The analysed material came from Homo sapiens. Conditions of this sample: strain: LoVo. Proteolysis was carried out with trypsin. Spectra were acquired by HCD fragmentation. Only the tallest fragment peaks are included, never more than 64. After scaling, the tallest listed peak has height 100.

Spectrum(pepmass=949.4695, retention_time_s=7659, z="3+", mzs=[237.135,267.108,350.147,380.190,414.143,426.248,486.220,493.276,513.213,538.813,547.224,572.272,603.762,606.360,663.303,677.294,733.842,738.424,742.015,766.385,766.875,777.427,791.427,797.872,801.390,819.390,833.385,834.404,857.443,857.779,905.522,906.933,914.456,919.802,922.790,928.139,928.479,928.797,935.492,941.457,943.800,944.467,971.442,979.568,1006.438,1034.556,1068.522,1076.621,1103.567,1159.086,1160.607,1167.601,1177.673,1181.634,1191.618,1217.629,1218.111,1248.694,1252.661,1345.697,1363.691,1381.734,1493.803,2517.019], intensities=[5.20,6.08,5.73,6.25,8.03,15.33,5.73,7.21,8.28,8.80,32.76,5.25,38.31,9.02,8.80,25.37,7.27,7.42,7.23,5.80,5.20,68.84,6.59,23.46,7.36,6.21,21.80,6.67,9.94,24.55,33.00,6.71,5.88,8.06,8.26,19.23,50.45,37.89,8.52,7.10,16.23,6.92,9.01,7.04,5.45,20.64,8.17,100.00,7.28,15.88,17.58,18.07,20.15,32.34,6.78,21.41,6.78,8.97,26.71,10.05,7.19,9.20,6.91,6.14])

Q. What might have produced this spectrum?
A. M(+15.99)EHVQADHELFLQAFEKPTQIYR - 0.99

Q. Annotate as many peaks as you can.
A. 777.427 y_6; 905.522 y_7; 1034.556 y_8; 1181.634 y_9; 1252.661 y_10; 1493.803 y_12; 1103.567 y_18^2+; 1167.601 y_19^2+; 857.443 y_21^3+; 414.143 b_3; 513.213 b_4; 547.224 b_9^2+; 603.762 b_10^2+; 677.294 b_11^2+; 733.842 b_12^2+; 797.872 b_13^2+; 833.385 b_14^2+; 906.933 b_15^2+; 971.442 b_16^2+; 1363.691 y_11-NH3; 1159.086 y_19-NH3^2+; 350.147 b_3-CH4SO; 928.139 p-CH4SO^3+; 943.800 p-NH3^3+; 237.135 HV internal; 267.108 EH internal; 380.190 HEL internal; 857.779 y_21^3+ M+1; 928.479 p-CH4SO^3+ M+1